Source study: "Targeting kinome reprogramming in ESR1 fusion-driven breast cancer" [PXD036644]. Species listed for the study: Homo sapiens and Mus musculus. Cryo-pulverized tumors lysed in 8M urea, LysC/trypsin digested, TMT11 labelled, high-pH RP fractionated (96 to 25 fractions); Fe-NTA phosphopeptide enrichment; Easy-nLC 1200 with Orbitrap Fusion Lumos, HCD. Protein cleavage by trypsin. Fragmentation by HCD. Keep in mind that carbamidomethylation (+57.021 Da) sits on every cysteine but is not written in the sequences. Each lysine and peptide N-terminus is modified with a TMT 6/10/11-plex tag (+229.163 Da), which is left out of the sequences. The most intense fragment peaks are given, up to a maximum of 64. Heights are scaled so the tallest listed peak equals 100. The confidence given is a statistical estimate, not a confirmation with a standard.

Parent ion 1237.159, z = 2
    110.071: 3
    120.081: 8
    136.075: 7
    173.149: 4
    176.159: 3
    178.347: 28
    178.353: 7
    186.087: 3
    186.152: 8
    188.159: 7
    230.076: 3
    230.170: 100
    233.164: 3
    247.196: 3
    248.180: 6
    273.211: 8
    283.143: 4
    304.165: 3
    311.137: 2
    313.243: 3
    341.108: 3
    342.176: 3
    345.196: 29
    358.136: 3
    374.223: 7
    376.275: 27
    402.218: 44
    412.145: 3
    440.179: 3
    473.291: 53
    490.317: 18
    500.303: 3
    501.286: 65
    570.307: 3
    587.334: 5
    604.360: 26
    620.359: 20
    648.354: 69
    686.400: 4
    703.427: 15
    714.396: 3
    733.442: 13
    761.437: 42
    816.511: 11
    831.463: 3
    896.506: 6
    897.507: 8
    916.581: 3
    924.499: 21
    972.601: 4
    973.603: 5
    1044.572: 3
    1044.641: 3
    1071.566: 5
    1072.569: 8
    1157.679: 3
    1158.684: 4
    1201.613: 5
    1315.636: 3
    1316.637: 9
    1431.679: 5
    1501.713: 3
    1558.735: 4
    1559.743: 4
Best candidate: DGVFLYFEDNAGVIVNNK as its M+1 isotope (leaning) or DGVFLYFEDN[Deamidated]AGVIVNNK (doubtful)
Observed mass: 2472.303 Da (M+1 peak)
Assigned peaks (best match): 230.170 intact tag | 648.354 b4+ | 501.286 b3+ | 473.291 a3+ | 402.218 b2+ | 761.437 b5+ | 345.196 b1+ | 376.275 y1+ | 604.360 y3+ | 924.499 b6+ | 620.359 a4+ | 490.317 y2+ | 703.427 y4+ | 733.442 a5+ | 816.511 y5+ | 1316.637 b9+ iso1 | 120.081 Imm-F | 897.507 a6+ iso1 | 1072.569 b7+ iso1 | 136.075 Imm-Y | 374.223 a2+ | 896.506 a6+ | 1071.566 b7+ | 587.334 y3-NH3+ | 973.603 y7+ iso1 | 972.601 y7+ | 283.143 internal-YF-CO | 686.400 y4-NH3+ | 1158.684 y9+ iso1 | 1157.679 y9+ | 304.165 internal-GVF | 342.176 internal-NAGV | 1315.636 b9+ | 358.136 internal-DNAG | 230.076 internal-DN | 440.179 internal-YFE | 186.087 internal-NA | 311.137 internal-YF